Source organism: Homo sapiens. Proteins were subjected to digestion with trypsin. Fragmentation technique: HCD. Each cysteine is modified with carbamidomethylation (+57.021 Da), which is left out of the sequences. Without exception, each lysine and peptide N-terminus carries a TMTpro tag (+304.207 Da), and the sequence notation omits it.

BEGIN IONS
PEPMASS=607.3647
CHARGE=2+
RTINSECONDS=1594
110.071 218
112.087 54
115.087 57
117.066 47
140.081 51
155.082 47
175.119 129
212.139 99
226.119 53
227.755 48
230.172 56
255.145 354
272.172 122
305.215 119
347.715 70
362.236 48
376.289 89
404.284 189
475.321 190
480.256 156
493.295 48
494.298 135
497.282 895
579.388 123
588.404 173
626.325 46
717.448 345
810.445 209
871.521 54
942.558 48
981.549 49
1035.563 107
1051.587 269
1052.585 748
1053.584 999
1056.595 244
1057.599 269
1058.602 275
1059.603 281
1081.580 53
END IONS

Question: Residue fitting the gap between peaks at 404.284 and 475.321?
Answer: Delta = 71.037; match: alanine (A) (residue mass 71.037).

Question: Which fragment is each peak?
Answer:
- 175.119: y1 +R
- 272.172: y2 +P
- 497.282: y5 +PGA
- 626.325: y6 +E
- 810.445: y8 +AI
- 404.284: b1 +V
- 475.321: b2 +A
- 588.404: b3 +I
- 717.448: b4 +E
- 871.521: b6 +PG
- 942.558: b7 +A
- 255.145: y2-NH3
- 480.256: y5-NH3
- 376.289: a1
- 226.119: internal PGA
- 112.087: imm(R-NH3)
- 305.215: whole tag

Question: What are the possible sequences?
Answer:
  VAIEPGAPR (prob. 99%)

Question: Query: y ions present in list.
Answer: y1, y2, y5, y6 and y8.

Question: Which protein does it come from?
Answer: Sorbitol dehydrogenase (SORD, Q00796), residues 92 to 100.

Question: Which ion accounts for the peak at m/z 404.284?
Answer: m/z 404.284 is labelled b1, which refers to the first residue (V), charge 1+.

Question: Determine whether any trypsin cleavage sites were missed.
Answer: None.